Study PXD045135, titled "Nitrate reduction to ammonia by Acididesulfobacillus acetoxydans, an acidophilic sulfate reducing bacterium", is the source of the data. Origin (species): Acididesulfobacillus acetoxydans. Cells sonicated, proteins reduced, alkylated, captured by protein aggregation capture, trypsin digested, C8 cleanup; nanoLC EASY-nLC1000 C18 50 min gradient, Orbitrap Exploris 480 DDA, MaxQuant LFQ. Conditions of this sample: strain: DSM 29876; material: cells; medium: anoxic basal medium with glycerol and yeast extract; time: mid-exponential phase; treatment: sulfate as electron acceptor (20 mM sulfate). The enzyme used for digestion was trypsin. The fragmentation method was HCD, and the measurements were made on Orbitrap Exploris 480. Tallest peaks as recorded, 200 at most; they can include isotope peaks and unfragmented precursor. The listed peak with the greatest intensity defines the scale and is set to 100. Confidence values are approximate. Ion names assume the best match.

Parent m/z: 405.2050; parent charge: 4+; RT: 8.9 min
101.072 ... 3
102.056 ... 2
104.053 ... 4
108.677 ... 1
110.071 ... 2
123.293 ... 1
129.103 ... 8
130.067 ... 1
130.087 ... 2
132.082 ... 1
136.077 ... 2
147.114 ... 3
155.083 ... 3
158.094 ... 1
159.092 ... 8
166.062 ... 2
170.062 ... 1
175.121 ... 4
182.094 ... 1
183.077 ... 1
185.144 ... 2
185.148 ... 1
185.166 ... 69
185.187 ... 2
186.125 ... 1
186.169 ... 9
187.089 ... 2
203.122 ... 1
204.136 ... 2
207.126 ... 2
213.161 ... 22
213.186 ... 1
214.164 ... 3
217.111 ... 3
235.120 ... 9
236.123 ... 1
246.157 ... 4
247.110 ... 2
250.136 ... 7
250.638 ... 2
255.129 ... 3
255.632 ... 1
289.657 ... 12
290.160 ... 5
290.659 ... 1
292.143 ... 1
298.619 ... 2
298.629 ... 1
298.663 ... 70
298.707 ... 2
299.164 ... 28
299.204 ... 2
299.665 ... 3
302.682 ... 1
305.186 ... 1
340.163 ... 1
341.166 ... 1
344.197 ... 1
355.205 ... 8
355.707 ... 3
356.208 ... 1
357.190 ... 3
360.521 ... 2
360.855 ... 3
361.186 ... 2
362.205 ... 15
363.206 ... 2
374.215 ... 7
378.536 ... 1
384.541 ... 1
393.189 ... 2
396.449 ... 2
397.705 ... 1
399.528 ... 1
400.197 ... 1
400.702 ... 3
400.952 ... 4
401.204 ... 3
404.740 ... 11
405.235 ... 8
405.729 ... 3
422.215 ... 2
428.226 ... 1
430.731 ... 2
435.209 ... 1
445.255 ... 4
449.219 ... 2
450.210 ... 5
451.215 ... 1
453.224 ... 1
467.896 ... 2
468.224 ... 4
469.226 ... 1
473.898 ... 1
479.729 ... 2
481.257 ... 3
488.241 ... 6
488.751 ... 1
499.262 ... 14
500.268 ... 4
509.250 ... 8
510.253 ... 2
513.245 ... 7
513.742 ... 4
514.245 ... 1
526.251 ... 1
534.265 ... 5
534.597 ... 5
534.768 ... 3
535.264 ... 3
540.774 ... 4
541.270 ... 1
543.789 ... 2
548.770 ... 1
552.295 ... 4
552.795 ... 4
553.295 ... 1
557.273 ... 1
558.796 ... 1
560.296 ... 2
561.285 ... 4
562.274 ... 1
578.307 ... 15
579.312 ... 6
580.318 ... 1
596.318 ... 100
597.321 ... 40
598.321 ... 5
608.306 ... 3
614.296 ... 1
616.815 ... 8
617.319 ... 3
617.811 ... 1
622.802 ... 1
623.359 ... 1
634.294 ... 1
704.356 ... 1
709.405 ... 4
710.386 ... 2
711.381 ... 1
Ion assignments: a1 (101.072), imm(E) (102.056), imm(M) (104.053), y1-NH3 (158.094), imm(W) (159.092), y1 (175.121), b2-H2O (182.094), b2-NH3 (183.077), y2 (246.157), y3-H2O (356.208), y3-NH3 (357.190), y3 (374.215), p-H2O++++ (400.702), p-NH3++++ (400.952), p-NH3++++ isotope (401.204), y7-NH3++ (422.215), y4-NH3 (428.226), y7++ (430.731), y4 (445.255), b7-NH3++ (449.219), y8-NH3++ (479.729), y8++ (488.241), b8-NH3++ (513.245), y9++ (552.295), y9++ isotope (552.795), y9++ 2nd isotope (553.295), y10-NH3++ (608.306), y10++ (616.815), y10++ isotope (617.319), b10++ (622.802), y6 (704.356)
First choice: QAWEKDRQMAQAR
Assignment confidence: 99%
Modifications: none; Mass error: +4.2 ppm; Matched intensity: 14%; Neutral mass: 1616.791 Da; Order not fixed by the main ion series: Q1-W3, Q8-M9